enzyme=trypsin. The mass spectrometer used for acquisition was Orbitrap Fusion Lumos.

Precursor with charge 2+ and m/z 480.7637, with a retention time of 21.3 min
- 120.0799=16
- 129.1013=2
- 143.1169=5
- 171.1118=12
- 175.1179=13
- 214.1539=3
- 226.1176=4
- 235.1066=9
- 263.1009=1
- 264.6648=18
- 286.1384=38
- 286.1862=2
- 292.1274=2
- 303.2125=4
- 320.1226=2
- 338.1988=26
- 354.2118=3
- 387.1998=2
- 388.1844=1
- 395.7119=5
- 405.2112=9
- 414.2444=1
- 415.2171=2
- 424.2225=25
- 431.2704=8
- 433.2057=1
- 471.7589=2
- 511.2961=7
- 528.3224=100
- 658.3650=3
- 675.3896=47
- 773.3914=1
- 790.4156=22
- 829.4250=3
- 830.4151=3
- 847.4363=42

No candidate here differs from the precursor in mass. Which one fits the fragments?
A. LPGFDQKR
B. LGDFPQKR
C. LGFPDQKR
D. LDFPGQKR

The answer is B. Matched b and y ions per candidate: 5 for A, 14 for B, 8 for C and 5 for D.

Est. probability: 99%
Peak identities:
175.1179 → y1
303.2125 → y2
431.2704 → y3
528.3224 → y4
264.6648 → y4^2
675.3896 → y5
338.1988 → y5^2
790.4156 → y6
395.7119 → y6^2
847.4363 → y7
424.2225 → y7^2
171.1118 → b2
286.1384 → b3
433.2057 → b4
286.1862 → y2-NH3
414.2444 → y3-NH3
511.2961 → y4-NH3
658.3650 → y5-NH3
773.3914 → y6-NH3
387.1998 → y6-NH3^2
829.4250 → y7-H2O
830.4151 → y7-NH3
415.2171 → y7-H2O^2
143.1169 → a2
405.2112 → a4
471.7589 → precursor-H2O^2
226.1176 → internal PQ
235.1066 → internal DF-CO
263.1009 → internal DF
320.1226 → internal GDF
354.2118 → internal PQK
120.0799 → immonium F